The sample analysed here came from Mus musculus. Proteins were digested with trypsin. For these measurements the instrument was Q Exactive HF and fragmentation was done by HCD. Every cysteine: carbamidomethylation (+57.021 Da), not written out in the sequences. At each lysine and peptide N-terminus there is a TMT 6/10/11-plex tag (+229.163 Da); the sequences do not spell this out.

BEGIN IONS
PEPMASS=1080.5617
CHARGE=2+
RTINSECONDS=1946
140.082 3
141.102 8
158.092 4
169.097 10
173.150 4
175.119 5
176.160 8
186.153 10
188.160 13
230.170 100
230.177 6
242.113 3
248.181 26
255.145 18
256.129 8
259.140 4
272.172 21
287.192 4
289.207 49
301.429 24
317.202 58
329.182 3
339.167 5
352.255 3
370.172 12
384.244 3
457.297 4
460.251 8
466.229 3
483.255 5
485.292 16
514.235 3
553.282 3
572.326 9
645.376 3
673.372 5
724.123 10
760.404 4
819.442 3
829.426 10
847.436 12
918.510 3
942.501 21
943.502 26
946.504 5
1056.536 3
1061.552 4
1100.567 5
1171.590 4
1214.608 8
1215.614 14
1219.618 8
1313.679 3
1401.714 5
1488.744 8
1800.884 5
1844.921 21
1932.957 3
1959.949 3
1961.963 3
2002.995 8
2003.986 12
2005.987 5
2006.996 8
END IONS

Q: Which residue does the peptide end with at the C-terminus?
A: R = arginine.

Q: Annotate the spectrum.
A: 230.170 -> whole tag, 317.202 -> b1, 289.207 -> a1, 272.172 -> y2, 942.501 -> y9, 255.145 -> y2-NH3, 485.292 -> b3, 370.172 -> int NGTP, 847.436 -> b7, 829.426 -> b7-H2O, 572.326 -> b4, 1214.608 -> y12, 460.251 -> y4, 256.129 -> int PAS, 175.119 -> y1, 673.372 -> b5, 1100.567 -> y11, 483.255 -> int PGSQL, 946.504 -> b8, 158.092 -> y1-NH3, 457.297 -> a3, 760.404 -> b6, 645.376 -> a5, 1313.679 -> y13, 918.510 -> a8, 819.442 -> a7, 242.113 -> int PGS, 329.182 -> int SQL

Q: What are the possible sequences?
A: SPASTSSVNGTPGSQLSTPR (0.99)

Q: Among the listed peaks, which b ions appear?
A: b1, b3, b4, b5, b6, b7 and b8.